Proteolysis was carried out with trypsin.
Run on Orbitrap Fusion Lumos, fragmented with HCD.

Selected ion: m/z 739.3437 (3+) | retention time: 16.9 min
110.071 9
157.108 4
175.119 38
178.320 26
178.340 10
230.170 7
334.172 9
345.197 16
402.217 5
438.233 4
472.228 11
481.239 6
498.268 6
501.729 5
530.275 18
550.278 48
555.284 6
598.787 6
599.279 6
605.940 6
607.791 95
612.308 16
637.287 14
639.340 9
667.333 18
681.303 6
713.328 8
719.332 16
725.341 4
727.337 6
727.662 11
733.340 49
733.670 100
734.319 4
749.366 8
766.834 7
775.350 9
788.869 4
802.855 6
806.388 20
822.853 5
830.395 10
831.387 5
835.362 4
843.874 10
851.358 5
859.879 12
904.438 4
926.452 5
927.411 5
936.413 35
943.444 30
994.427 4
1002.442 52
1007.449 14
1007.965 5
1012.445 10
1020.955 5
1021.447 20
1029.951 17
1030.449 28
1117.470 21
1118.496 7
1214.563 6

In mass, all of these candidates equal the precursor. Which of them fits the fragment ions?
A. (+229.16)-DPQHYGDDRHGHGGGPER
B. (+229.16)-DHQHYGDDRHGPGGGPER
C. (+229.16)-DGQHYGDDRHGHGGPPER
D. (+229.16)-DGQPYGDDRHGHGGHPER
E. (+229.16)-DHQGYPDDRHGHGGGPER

Answer: C

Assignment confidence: secure, 99%
Explained peaks: 110.071 = imm. H | 157.108 = y1-H2O | 175.119 = y1 | 230.170 = tag ion | 334.172 = b4²⁺ | 345.197 = b1 | 402.217 = b2 | 472.228 = y9²⁺ | 481.239 = y4-NH3 | 498.268 = y4 | 501.729 = b7²⁺ | 530.275 = b3 | 550.278 = y10²⁺ | 555.284 = y5 | 598.787 = y11-H2O²⁺ | 599.279 = y11-NH3²⁺ | 607.791 = y11²⁺ | 612.308 = y6 | 637.287 = b9²⁺ | 639.340 = a4 | 667.333 = b4 | 733.340 = prec-H2O³⁺ | 733.670 = prec-NH3³⁺ | 734.319 = b11²⁺ | 749.366 = y7 | 766.834 = y14-NH3²⁺ | 775.350 = y14²⁺ | 802.855 = b12²⁺ | 806.388 = y8 | 822.853 = b13-NH3²⁺ | 830.395 = b5 | 835.362 = y15-NH3²⁺ | 843.874 = y15²⁺ | 851.358 = b14-NH3²⁺ | 859.879 = b14²⁺ | 927.411 = y17-H2O²⁺ | 936.413 = y17²⁺ | 943.444 = y9 | 1002.442 = b7 | 1012.445 = b17-H2O²⁺ | 1021.447 = b17²⁺ | 1117.470 = b8 | 1214.563 = y11